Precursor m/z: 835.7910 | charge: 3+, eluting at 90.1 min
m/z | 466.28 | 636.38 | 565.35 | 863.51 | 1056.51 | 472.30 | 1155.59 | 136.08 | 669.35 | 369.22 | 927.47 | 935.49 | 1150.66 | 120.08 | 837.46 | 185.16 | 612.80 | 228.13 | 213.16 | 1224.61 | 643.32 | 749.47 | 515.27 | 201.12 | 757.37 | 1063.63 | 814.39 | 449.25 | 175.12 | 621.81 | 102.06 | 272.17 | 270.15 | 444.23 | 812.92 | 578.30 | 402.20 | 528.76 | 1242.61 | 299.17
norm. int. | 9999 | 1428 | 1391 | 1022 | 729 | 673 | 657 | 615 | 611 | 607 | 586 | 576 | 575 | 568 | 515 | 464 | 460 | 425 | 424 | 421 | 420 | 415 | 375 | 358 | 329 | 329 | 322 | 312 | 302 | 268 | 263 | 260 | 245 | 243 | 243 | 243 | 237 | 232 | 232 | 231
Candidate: LVAC(cam)AQNGLEVSLSSLNLAVPPPR [very high, 99%]
Modified residues: carbamidomethylation on C4 | Elemental formula: C109H185N31O34S | Precursor mass error: +3.6 ppm | Bond coverage: 19 of 23 | Observed mass: 2504.351 Da | Stretches of unproven order: L1-V2, A3-C4, A5-Q6, S15-L16
Peaks accounted for: {"175.12": "y1", "272.17": "y2", "369.22": "y3", "466.28": "y4", "565.35": "y5", "636.38": "y6", "749.47": "y7", "863.51": "y8", "1063.63": "y10", "1150.66": "y11", "213.16": "b2", "444.23": "b4", "643.32": "b6", "757.37": "b7", "814.39": "b8", "927.47": "b9", "1056.51": "b10", "1155.59": "b11", "1242.61": "b12", "449.25": "y4-17", "1224.61": "b12-18", "185.16": "a2", "201.12": "SL internal", "228.13": "LN internal", "299.17": "NLA internal", "402.20": "SSLN internal", "102.06": "imm E"}

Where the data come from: Material from Homo sapiens was analysed. Sample details: extract: whole proteome; method: triplex SILAC (light/medium/heavy), basic reversed-phase fractionation, Q Exactive; silac mix: light DMSO, medium lenalidomide 1 uM, heavy lenalidomide 10 uM; fraction: 06. enzyme=trypsin. Fragmented using HCD.